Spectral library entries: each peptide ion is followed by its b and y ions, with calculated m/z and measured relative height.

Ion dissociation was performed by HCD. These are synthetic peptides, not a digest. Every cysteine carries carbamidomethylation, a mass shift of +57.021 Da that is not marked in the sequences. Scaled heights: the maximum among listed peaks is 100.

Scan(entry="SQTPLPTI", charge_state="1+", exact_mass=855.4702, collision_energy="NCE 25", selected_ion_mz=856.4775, ms2=[(330.202,100,"y3"),(540.339,96,"y5"),(527.282,41,"b5"),(317.146,24,"b3"),(641.387,20,"y6"),(216.098,10,"b2"),(725.383,8,"b7"),(414.198,6,"b4"),(443.286,3,"y4"),(233.150,2,"y2"),(624.335,2,"b6")])

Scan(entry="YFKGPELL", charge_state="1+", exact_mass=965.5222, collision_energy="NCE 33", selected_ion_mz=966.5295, ms2=[(656.398,100,"y6"),(496.255,45,"b4"),(471.281,41,"y4"),(835.435,38,"b7"),(528.303,28,"y5"),(803.466,20,"y7"),(311.139,19,"b2"),(722.351,17,"b6"),(245.186,9,"y2")])

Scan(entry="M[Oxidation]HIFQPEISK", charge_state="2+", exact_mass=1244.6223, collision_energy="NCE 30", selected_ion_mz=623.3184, ms2=[(848.451,100,"y7"),(285.102,90,"b2"),(961.535,86,"y8"),(573.324,81,"y5"),(398.186,76,"b3"),(234.145,55,"y2"),(673.313,49,"b5"),(549.801,27,"y9++"),(899.408,24,"b7"),(147.113,20,"y1"),(347.229,20,"y3"),(545.254,16,"b4"),(1012.492,13,"b8"),(701.383,12,"y6"),(1098.594,7,"y9"),(450.208,6,"b7++"),(385.686,4,"b6++"),(337.160,3,"b5++"),(476.271,3,"y4"),(506.750,1,"b8++")])

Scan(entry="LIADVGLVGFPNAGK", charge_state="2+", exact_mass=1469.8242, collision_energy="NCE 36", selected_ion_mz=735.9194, ms2=[(486.267,100,"y5"),(227.175,34,"b2"),(690.357,26,"y7"),(275.171,14,"y3"),(789.425,14,"y8"),(413.239,12,"b4"),(959.531,12,"y10"),(633.336,9,"y6"),(204.134,6,"y2"),(389.214,6,"y4"),(298.213,5,"b3"),(569.329,4,"b6"),(902.509,3,"y9"),(1058.599,3,"y11"),(1244.663,3,"y13"),(147.113,2,"y1"),(1173.626,2,"y12")])

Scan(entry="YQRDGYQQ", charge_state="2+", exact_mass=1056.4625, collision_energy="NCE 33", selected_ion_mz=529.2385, ms2=[(783.342,100,"b6"),(911.401,90,"b7"),(147.076,76,"y1"),(620.279,48,"b5"),(766.348,36,"y6"),(563.257,17,"b4"),(292.129,13,"b2"),(894.406,13,"y7"),(448.230,8,"b3"),(275.135,5,"y2"),(456.204,5,"b7++"),(310.643,4,"b5++"),(392.175,4,"b6++")])

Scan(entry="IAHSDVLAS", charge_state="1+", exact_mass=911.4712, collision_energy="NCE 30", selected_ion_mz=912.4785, ms2=[(623.315,100,"b6"),(524.246,61,"b5"),(736.399,52,"b7"),(322.187,45,"b3"),(807.436,38,"b8"),(409.219,21,"b4"),(728.357,16,"y7")])

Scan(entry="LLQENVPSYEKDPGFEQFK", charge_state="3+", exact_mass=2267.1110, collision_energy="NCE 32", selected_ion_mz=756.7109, ms2=[(852.425,100,"y7"),(786.372,86,"y13++"),(227.175,31,"b2"),(1571.738,22,"y13"),(294.181,16,"y2"),(967.452,15,"y8"),(355.234,13,"b3"),(957.449,13,"y16++"),(1021.479,10,"y17++"),(422.240,9,"y3"),(426.716,9,"y7++"),(551.282,9,"y4"),(1095.547,9,"y9"),(147.113,8,"y1"),(737.846,8,"y12++"),(835.907,8,"y14++"),(694.330,7,"y11++"),(755.372,6,"y6"),(892.928,6,"y15++"),(1224.589,6,"y10"),(548.277,4,"y9++"),(697.388,4,"b6"),(698.351,4,"y5"),(484.277,3,"b4"),(1474.685,3,"y12"),(598.320,2,"b5"),(612.798,2,"y10++"),(1078.021,2,"y18++"),(1387.653,2,"y11")])

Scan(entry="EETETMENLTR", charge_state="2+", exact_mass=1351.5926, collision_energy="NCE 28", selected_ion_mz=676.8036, ms2=[(864.424,100,"y7"),(763.377,69,"y6"),(632.336,60,"y5"),(1094.515,52,"y9"),(503.294,33,"y4"),(993.467,31,"y8"),(259.092,25,"b2"),(276.167,20,"y2"),(175.119,11,"y1"),(389.251,10,"y3"),(360.140,5,"b3"),(547.761,4,"y9++"),(432.716,3,"y7++"),(489.183,3,"b4"),(590.230,3,"b5")])

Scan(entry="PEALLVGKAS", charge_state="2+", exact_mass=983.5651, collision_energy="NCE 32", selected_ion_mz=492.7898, ms2=[(298.140,100,"b3"),(227.103,95,"b2"),(362.203,55,"y4"),(411.224,46,"b4"),(461.272,38,"y5"),(524.308,33,"b5"),(758.477,30,"y8"),(574.356,27,"y6"),(305.182,20,"y3"),(887.520,16,"y9"),(623.376,14,"b6"),(687.440,14,"y7"),(440.269,13,"b9++"),(177.087,11,"y2"),(106.050,6,"y1"),(680.398,3,"b7"),(808.493,3,"b8")])

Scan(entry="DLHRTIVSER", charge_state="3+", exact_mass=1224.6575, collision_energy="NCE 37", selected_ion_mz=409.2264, ms2=[(175.119,100,"y1"),(499.281,46,"y8++"),(391.194,37,"y3"),(490.262,32,"y4"),(430.751,17,"y7++"),(704.394,15,"y6"),(261.643,8,"b4++"),(312.167,7,"b5++"),(603.346,7,"y5"),(304.162,6,"y2"),(623.326,5,"b5"),(366.177,3,"b3"),(522.278,3,"b4"),(555.823,3,"y9++")])

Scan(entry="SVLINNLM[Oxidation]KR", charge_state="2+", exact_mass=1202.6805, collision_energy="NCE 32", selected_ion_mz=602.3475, ms2=[(791.419,100,"y6"),(187.108,96,"b2"),(300.192,83,"b3"),(509.297,75,"y8++"),(904.503,54,"y7"),(452.755,35,"y7++"),(1017.587,34,"y8"),(677.376,24,"y5"),(396.213,21,"y6++"),(175.119,15,"y1"),(563.333,10,"y4"),(450.249,8,"y3"),(303.214,6,"y2"),(413.276,5,"b4"),(558.832,5,"y9++"),(339.192,2,"y5++")])